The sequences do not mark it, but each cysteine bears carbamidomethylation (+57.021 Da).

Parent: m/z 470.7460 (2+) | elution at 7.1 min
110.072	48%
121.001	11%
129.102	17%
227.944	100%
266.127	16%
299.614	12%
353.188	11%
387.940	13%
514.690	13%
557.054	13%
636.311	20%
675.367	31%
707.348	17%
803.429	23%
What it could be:
* HQLQEASK (prob. 0.99)
Calculated mass: 939.4774 Da; Precursor error: +0.1 ppm; Share of listed intensity explained: 50%; Bonds covered: 4 of 7
Peaks accounted for: 675.367 is y6, 803.429 is y7, 266.127 is b2, 636.311 is b5, 707.348 is b6, 129.102 is y1-H2O, 110.072 is Imm-H

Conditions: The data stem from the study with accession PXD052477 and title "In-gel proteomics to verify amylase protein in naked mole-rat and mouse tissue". The study's record names Mus musculus and Heterocephalus glaber. Recorded for this sample: extract: in-gel tryptic digest. Proteolysis was carried out with trypsin. Setup: Orbitrap Exploris 480, HCD.